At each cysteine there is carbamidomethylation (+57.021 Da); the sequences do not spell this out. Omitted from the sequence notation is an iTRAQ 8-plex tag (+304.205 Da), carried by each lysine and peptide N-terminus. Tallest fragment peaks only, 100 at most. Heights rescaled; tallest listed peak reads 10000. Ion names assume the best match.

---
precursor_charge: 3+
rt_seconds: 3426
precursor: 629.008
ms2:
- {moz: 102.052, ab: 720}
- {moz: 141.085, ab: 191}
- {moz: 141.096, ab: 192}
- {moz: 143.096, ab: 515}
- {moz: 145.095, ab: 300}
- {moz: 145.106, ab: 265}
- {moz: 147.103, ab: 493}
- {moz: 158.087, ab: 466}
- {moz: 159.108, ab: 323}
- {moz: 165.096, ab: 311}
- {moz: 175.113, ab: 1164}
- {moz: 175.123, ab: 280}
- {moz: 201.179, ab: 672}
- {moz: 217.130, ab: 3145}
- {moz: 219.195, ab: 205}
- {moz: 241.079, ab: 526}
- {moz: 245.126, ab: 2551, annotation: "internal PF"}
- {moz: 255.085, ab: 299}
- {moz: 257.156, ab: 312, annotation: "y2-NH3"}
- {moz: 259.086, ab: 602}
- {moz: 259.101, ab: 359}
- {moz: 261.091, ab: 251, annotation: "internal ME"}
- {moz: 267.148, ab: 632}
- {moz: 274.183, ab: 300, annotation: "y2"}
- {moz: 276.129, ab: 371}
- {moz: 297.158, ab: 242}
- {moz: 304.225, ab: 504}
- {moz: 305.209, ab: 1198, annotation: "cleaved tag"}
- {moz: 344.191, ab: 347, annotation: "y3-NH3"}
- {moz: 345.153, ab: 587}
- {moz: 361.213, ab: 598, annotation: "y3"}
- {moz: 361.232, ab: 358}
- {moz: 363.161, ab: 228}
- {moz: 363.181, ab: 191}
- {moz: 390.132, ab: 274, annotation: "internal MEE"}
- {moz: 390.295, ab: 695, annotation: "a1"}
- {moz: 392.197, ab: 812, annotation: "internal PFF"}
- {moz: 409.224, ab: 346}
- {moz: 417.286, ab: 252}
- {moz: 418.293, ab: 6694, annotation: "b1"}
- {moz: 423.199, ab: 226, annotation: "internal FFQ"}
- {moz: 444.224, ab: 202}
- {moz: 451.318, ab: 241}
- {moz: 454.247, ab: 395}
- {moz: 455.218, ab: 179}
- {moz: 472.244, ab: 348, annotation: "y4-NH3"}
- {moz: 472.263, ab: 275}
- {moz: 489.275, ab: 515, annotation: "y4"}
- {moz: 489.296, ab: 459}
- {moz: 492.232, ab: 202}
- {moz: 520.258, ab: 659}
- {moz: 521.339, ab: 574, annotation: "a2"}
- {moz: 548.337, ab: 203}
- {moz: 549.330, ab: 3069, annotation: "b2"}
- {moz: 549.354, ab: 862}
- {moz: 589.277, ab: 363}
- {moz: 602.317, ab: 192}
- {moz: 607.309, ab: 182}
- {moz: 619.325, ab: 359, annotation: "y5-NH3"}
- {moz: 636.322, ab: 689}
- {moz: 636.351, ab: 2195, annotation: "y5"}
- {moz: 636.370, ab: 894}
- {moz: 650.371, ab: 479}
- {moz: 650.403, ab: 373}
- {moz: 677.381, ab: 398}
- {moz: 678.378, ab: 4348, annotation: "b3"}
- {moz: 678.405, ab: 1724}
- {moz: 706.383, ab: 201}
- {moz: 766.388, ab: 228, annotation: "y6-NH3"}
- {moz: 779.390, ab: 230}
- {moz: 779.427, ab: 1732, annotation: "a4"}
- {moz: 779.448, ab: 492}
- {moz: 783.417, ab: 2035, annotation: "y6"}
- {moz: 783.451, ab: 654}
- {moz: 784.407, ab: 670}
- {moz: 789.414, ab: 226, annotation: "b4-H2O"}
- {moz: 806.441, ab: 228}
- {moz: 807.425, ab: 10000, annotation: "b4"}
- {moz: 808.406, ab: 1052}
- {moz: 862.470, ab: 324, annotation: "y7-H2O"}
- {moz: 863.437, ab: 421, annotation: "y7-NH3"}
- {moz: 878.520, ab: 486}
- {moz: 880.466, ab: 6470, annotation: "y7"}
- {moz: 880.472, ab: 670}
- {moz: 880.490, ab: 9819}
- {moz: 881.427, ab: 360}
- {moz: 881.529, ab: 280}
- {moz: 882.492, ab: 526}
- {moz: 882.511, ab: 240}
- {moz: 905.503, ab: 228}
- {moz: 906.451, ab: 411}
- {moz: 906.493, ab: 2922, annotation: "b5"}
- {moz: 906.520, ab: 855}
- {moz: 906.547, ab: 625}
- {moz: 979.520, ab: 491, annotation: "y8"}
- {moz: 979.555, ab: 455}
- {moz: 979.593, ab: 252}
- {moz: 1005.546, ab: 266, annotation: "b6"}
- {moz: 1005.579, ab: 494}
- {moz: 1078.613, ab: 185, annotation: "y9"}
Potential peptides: {"LMEEVVPFFQSVR": "secure"}
Calculated monoisotopic mass: 1884.0122 Da | Intensity explained: 54% | Bonds covered: 11 of 12 | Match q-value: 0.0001 | Protein match: UDP-arabinopyranose mutase (Ahy_A04g018072, A0A445DCU5) | Residues: 284-296 | Observed mass: 1884.002 Da | Order not fixed by the main ion series: V12-R13

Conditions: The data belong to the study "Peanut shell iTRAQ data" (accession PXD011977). In terms of species, the sample is from Arachis hypogaea. Recorded for this sample: run type: fraction series; material: shell; extract: high-pH reversed-phase peptide fraction; itraq channels: mixed treatment conditions. Protease: trypsin. Instrument | TripleTOF 5600.